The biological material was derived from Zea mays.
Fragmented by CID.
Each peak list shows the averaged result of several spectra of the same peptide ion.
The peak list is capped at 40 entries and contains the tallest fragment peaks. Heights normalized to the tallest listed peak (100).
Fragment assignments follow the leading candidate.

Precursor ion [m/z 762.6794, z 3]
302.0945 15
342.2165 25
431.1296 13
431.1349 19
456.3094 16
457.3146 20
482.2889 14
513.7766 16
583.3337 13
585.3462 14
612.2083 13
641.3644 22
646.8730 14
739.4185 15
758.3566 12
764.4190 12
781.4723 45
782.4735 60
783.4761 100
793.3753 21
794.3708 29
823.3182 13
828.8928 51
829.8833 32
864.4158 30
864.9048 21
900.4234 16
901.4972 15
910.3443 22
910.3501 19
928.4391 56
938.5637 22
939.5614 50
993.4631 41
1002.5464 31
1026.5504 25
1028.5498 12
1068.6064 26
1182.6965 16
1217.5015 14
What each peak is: 823.3182 y7 | 910.3501 y8 +S | 1217.5015 y11 +GHL | 793.3753 y15++ | 828.8928 y16++ +A | 864.4158 y17++ +A | 928.4391 y19++ +GA | 302.0945 b3 +DGE | 431.1349 b4 +E | 864.9048 y17++ isotope
Top hit: DGEEGAAAAALLGHLSC(cam)AADAC(cam)R - fairly confident, 90%
PTMs: carbamidomethylation on C17 and carbamidomethylation on C22
Chemical formula: C91H148N30O35S2
Residues whose order the peaks leave open: D1-E3, G5-A6, A9-L12, G13-L15, C17-R23